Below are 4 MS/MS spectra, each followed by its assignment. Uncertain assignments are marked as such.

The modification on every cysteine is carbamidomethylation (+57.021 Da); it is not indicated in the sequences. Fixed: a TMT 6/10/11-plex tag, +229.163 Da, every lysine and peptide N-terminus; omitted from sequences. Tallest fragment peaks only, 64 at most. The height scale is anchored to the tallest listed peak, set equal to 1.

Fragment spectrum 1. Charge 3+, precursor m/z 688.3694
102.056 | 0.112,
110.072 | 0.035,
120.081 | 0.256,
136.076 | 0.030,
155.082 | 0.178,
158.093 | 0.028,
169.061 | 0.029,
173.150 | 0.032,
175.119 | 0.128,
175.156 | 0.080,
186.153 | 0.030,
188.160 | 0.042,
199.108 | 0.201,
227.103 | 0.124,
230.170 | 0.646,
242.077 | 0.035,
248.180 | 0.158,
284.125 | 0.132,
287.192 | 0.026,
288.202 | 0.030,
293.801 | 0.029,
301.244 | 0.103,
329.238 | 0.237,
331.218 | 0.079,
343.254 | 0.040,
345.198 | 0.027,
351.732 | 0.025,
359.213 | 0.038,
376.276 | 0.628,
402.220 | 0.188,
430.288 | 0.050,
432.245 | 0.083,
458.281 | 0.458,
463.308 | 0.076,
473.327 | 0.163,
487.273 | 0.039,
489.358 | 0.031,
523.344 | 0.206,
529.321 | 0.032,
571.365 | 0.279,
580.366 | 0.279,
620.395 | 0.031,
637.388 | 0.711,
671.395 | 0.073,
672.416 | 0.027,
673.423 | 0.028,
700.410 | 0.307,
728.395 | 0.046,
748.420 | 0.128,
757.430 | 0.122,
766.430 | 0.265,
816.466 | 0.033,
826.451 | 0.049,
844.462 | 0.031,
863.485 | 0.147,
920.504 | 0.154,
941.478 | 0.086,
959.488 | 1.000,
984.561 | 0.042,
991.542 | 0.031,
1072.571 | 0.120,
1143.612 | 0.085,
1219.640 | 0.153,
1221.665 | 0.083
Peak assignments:
immonium E	102.056
immonium F	120.081
internal-GP	155.082
internal-PE-CO	199.108
internal-PE	227.103
whole tag	230.170
internal-GPE	284.125
a1	301.244
b1	329.238
y1	376.276
a2	430.288
y6^2	432.245
b2	458.281
y8-H2O^2	487.273
y2	523.344
b3	571.365
y3	580.366
y4	637.388
a4	672.416
b4	700.410
y5-H2O	748.420
b5	757.430
y5	766.430
a6	816.466
b6-H2O	826.451
b6	844.462
y6	863.485
y7	920.504
b7-H2O	941.478
b7	959.488
y8	991.542
b8	1072.571
b9	1143.612
Putative peptide: VELEGSDIAGPEGGFK - 99%
Elemental formula: C86[13C]8H149N19[15N]2O30
Theoretical neutral mass: 2062.0988 Da
Backbone bonds with an ion: 15 of 15
Source protein: AHNAK nucleoprotein (ahnak, F1QZ50)

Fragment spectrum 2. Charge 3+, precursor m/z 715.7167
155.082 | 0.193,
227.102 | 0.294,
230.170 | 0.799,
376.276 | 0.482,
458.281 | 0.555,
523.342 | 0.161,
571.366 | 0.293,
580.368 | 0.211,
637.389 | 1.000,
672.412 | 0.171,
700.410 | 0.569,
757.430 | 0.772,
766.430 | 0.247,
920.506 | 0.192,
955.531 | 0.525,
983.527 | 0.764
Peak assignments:
internal-GP	155.082
internal-PE	227.102
whole tag	230.170
y1	376.276
b2	458.281
y2	523.342
b3	571.366
y3	580.368
y4	637.389
a4	672.412
b4	700.410
b5	757.430
y5	766.430
y7	920.506
a7	955.531
b7	983.527
Putative peptide: VELEGPEIEGPEGGFK - 50% or VEIEGPEIEGPEGGFK - 50%

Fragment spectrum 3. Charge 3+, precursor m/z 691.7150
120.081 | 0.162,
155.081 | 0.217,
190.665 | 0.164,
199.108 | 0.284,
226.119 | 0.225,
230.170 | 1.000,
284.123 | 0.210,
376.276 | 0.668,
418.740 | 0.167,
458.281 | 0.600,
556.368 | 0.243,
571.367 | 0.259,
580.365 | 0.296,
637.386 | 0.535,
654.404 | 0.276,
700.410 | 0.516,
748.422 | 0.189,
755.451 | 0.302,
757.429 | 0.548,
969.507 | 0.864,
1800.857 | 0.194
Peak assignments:
immonium F	120.081
internal-GP	155.081
internal-AGP	226.119
whole tag	230.170
internal-EGP	284.123
y1	376.276
b2	458.281
b3	571.367
y3	580.365
y4	637.386
b4	700.410
y5-H2O	748.422
b5	757.429
b7	969.507
Putative peptide: VELEGPDIAGPEGGFK - 90%
Elemental formula: C88[13C]8H151N19[15N]2O29
Theoretical neutral mass: 2072.1196 Da
Backbone bonds with an ion: 8 of 15
Source protein: AHNAK nucleoprotein (ahnak, F1QZ50)

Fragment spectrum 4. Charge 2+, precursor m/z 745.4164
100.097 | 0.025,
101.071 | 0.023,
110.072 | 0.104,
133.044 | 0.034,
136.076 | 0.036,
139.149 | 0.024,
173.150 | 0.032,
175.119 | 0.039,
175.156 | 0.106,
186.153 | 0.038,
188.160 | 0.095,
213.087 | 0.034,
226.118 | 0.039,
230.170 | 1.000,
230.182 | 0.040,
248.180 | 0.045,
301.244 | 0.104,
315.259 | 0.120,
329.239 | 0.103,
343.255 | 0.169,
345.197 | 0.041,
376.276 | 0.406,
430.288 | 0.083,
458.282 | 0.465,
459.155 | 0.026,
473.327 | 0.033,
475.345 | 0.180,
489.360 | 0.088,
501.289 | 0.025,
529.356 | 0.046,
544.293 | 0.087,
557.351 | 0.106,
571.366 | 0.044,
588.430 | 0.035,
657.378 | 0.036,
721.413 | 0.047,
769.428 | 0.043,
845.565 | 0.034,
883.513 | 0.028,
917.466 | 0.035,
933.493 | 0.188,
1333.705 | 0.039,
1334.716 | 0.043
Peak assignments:
internal-PD	213.087
whole tag	230.170
a1	301.244
b1	329.239
y1	376.276
a2	430.288
b2	458.282
internal-PDMD	459.155
y2	475.345
a3	529.356
b3	557.351
y4	721.413
b5	769.428
y6	933.493
Putative peptide: VEVPDMDVK - 99%
Elemental formula: C60[13C]8H114N12[15N]2O20S
Theoretical neutral mass: 1488.8264 Da
Backbone bonds with an ion: 6 of 8
Source protein: AHNAK nucleoprotein (ahnak, F1QZ50)

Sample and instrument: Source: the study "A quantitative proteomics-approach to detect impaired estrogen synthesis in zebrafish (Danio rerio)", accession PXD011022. Sampled organism(s): Danio rerio. Tissue homogenized in urea/thiourea/CHAPS/TEAB; TCEP reduction, iodoacetamide alkylation, overnight trypsin digestion; TMT-6plex labelling and pooling; nanoLC gradient 5–95% acetonitrile, data-dependent acquisition on Q Exactive. Recorded for this sample: material: testis; time: 21 days exposure. Digestion enzyme: trypsin. For these measurements the instrument was Q Exactive.